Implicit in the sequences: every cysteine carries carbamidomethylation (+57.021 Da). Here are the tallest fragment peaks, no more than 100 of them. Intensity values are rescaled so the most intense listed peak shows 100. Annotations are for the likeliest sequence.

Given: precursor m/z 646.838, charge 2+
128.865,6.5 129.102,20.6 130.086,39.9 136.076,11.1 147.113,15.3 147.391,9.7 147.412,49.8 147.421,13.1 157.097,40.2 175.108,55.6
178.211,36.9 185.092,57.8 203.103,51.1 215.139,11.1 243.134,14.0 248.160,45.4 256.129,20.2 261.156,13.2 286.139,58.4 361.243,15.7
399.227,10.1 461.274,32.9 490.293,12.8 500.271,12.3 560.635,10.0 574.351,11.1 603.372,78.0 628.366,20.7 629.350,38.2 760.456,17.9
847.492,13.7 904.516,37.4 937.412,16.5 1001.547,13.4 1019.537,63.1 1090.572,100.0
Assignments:
| m/z | ion |
|---|---|
| 147.113 | y1+ |
| 261.156 | y2+ |
| 461.274 | y4+ |
| 574.351 | y5+ |
| 760.456 | y7+ |
| 847.492 | y8+ |
| 904.516 | y9+ |
| 1019.537 | y10+ |
| 1090.572 | y11+ |
| 203.103 | b2+ |
| 129.102 | y1-H2O+ |
| 130.086 | y1-NH3+ |
| 185.092 | b2-H2O+ |
| 256.129 | b3-H2O+ |
| 175.108 | a2+ |
First choice: TTADGSSVLSLNK (0.99)
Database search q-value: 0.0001

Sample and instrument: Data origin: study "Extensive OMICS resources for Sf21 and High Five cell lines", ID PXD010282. The study covers Spodoptera frugiperda and Trichoplusia ni. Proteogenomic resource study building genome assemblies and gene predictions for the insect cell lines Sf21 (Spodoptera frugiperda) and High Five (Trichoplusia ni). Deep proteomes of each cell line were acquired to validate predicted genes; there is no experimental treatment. Sample details: strain: High Five; material: cells; extract: tryptic peptides, high pH reversed-phase prefractionated; method: MaxQuant Andromeda peak list, HCD FTMS. The digest was prepared with trypsin. Charge deconvolution was applied to those fragments whose charge was readable.